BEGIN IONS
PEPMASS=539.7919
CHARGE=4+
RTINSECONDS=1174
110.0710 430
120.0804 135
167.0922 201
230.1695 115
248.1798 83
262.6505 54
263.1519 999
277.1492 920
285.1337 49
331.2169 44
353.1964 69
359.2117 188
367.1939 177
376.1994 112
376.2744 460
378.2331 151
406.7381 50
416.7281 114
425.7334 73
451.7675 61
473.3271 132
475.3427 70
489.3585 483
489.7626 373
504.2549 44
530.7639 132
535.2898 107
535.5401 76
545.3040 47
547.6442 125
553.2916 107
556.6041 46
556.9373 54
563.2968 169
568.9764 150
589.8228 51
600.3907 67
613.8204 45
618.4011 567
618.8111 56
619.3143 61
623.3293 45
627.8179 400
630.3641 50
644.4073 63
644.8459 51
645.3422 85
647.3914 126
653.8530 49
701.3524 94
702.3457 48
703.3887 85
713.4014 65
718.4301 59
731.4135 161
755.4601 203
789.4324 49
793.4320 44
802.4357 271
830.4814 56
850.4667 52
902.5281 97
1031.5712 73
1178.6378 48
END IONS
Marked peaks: 277.1492: b2(2+), 618.4011: y3, 489.3585: y2, 376.2744: y1, 110.0710: H immonium, 627.8179: b8(2+), 489.7626: b6(2+), 802.4357: y11(2+), 755.4601: y4, 359.2117: b1, 367.1939: b4-H2O(2+), 563.2968: b7(2+), 378.2331: y4(2+), 120.0804: F immonium, 230.1695: cleaved tag, 416.7281: b5-H2O(2+), 376.1994: b4(2+), 535.2898: y11(3+), 553.2916: b2, 902.5281: y5, 701.3524: b9(2+), 703.3887: y9(2+), 645.3422: y8-NH3(2+), 535.5401: parent-NH3(4+), 1031.5712: y6, 425.7334: b5(2+), 600.3907: y3-H2O, 451.7675: y5(2+), 619.3143: b8-H2O(2+) M+1, 618.8111: b8-H2O(2+), 556.9373: b11(3+) M+1, 850.4667: b5, 589.8228: y7(2+), 644.8459: y8-H2O(2+), 285.1337: int. FH, 653.8530: y8(2+), 702.3457: int. PTVQFE, 1178.6378: y7, 556.6041: b11(3+), 793.4320: y11-H2O(2+), 331.2169: a1
Best hit: [+229.1629]-EH[+57.0215]PTVQFEFHEIK[+229.1629]
Certainty: good
Other contenders: none
Mass error: -3.8 ppm; Explained intensity: 70%; Backbone bonds with an ion: 11 of 12; Protein match: Major facilitator superfamily (MFS) profile domain-containing protein (CTHT_0057310, G0SCI1); Protein positions: 246-258; Organism: Chaetomium thermophilum

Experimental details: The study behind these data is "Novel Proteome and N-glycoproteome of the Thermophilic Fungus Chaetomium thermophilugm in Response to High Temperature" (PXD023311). Sampled organism(s): Thermochaetoides thermophila. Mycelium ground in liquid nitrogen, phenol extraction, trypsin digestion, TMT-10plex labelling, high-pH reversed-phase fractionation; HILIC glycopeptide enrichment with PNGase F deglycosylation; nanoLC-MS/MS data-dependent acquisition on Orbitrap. The sample: strain: CGMCC 3.17990; material: mycelium; medium: CCM medium; time: 3 days growth; temperature: 30, 50 and 55 °C mixed in one TMT set; fraction: 14. Protease used: trypsin. Acquired on Q Exactive Plus with HCD.